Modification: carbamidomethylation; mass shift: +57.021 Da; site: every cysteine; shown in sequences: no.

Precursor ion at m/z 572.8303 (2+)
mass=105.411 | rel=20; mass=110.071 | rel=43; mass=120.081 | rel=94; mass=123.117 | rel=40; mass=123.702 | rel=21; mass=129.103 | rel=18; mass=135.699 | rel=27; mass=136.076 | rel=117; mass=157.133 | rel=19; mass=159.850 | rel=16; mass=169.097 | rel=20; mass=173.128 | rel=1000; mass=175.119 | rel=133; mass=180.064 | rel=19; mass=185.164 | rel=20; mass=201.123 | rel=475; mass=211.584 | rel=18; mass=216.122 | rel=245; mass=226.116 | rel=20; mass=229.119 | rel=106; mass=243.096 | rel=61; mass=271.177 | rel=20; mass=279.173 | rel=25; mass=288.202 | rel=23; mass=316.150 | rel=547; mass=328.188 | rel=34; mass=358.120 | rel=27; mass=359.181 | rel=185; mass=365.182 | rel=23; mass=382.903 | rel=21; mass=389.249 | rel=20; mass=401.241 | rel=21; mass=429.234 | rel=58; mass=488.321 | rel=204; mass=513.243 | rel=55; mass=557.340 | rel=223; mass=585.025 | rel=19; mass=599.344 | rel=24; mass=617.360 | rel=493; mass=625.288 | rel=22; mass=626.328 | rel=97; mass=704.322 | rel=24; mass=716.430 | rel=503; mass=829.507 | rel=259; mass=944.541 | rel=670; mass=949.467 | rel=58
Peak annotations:
175.12,y1 +R
288.20,y2 +L
488.32,y4 +SL
617.36,y5 +E
716.43,y6 +V
829.51,y7 +L
944.54,y8 +D
201.12,b2 +SL
316.15,b3 +D
429.23,b4 +L
271.18,y2-NH3
173.13,a2
401.24,a4
229.12,int. LD
328.19,int. DLV
Top candidate: SLDLVESLLR
ID confidence: 0.99
Not ruled out: nothing close
PTMs: none
Monoisotopic mass: 1143.6499 Da
Precursor error: -3.4 ppm
Protein's organism: Danio rerio

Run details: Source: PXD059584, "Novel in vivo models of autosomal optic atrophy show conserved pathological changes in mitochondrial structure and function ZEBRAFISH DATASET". The biological source of the sample is Danio rerio. The sample: material: larval heads. The peptides result from digestion with trypsin. Instrument used: Q Exactive. Note that fragments of known charge are reported as if singly charged.